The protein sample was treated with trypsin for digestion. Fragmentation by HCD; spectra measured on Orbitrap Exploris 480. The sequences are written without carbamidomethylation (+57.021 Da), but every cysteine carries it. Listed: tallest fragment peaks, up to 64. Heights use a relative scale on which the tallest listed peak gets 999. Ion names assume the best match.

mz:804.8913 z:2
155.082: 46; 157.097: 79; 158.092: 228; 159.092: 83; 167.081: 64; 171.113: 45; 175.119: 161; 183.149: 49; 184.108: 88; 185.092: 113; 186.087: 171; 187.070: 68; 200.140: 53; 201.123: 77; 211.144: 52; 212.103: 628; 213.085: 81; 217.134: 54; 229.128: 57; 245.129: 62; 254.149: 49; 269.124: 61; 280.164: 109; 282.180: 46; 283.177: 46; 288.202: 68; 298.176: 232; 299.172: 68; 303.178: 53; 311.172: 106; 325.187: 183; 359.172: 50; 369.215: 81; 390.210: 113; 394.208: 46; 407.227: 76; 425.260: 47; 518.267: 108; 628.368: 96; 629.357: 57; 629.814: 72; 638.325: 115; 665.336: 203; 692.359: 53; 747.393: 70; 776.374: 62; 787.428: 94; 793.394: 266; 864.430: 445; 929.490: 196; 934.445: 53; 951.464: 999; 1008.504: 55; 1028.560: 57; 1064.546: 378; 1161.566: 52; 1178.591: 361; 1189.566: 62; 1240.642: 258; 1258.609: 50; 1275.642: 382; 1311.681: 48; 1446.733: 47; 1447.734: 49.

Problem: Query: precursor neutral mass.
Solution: (m/z − 1.00728) × 2 = 1607.768 Da.

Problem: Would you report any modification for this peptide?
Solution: No, none.

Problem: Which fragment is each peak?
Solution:
| m/z | ion |
|---|---|
| 175.12 | y1 |
| 303.18 | y3 |
| 390.21 | y4 |
| 518.27 | y5 |
| 665.34 | y6 |
| 793.39 | y7 |
| 864.43 | y8 |
| 951.46 | y9 |
| 1064.55 | y10 |
| 1178.59 | y11 |
| 1275.64 | y12 |
| 638.33 | y12 2+ |
| 187.07 | b2 |
| 158.09 | y1-NH3 |
| 229.13 | y2-NH3 |
| 776.37 | y7-NH3 |
| 934.45 | y9-NH3 |
| 1161.57 | y11-NH3 |
| 1258.61 | y12-NH3 |
| 629.81 | y12-NH3 2+ |
| 184.11 | internal PN-CO |
| 201.12 | internal LS |
| 212.10 | internal PN |
| 217.13 | internal FP-CO |
| 245.13 | internal FP |
| 325.19 | internal PNL |
| 359.17 | internal FPN |

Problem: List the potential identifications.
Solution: ADFPNLSAQFQSGAR (confidence 99%)
Probably mixed in: SPLAPDVPTIDEAGVK (2+), giving b2 185.09, b3 298.18, b4 369.22, y9 929.49, y10 1028.56, y12 1240.64, y13 1311.68